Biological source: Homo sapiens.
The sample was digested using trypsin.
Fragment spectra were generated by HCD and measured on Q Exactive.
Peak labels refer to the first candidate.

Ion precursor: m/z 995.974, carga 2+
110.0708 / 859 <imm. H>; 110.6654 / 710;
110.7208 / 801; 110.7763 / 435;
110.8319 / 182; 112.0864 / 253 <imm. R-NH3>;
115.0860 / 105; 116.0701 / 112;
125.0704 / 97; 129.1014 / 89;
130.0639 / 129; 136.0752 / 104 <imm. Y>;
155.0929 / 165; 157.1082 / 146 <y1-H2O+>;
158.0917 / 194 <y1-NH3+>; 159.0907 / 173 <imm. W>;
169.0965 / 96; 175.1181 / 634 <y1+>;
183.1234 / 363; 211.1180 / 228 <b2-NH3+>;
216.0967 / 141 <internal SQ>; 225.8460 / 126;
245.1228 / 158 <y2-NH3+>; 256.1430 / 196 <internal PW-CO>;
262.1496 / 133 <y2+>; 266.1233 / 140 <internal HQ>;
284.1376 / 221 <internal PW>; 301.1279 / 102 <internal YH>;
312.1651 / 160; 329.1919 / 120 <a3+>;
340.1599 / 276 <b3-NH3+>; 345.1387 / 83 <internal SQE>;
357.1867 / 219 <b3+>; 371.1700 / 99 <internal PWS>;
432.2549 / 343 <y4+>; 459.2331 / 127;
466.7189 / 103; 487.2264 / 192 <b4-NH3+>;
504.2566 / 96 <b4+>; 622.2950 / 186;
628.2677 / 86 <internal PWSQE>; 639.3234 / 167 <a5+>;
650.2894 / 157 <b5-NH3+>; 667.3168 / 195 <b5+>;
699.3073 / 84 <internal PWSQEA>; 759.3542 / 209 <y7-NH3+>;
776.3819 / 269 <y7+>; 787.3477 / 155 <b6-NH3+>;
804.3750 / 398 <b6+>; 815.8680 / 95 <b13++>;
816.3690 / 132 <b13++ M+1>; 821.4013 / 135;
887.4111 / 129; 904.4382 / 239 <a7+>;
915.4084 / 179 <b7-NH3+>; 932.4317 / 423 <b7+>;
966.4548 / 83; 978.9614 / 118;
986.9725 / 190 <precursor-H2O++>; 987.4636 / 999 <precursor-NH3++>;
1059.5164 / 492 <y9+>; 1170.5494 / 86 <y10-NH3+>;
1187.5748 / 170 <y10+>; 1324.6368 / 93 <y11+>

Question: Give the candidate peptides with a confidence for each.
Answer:
#1 RAEFYHQPWSQEAVSR: high, 99%